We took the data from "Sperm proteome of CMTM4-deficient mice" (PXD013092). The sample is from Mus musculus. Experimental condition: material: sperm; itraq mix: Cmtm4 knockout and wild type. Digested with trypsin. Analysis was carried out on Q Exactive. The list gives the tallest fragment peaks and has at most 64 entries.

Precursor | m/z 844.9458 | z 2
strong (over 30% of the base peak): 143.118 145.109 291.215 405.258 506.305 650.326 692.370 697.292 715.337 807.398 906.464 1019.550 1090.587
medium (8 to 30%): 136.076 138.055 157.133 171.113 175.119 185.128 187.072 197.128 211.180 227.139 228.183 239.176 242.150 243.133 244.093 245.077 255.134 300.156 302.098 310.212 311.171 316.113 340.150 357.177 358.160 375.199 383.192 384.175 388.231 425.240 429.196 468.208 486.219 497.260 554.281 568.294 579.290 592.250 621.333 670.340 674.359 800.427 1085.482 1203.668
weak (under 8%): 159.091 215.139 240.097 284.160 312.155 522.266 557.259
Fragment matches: 291.22 y1 | 405.26 y2 | 506.31 y3 | 621.33 y4 | 692.37 y5 | 807.40 y6 | 906.46 y7 | 1019.55 y8 | 1090.59 y9 | 1203.67 y10 | 171.11 b2 | 242.15 b3 | 357.18 b4 | 486.22 b5 | 670.34 b7 | 388.23 y2-NH3 | 674.36 y5-H2O | 468.21 b5-H2O | 143.12 a2 | 157.13 int. LA-CO | 185.13 int. LA | 187.07 int. AD | 215.14 int. EL-CO | 243.13 int. EL | 245.08 int. DE | 300.16 int. LAD | 302.10 int. DAD | 316.11 int. ADE | 340.15 int. DEL-H2O | 358.16 int. DEL | 429.20 int. LADE | 145.11 tag ion
Candidate: GLADELALVDADTNK[+144.1021] 99%
Explained intensity: 65%; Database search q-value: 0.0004; Observed mass: 1687.877 Da; Residues the ladder does not order: G1-L2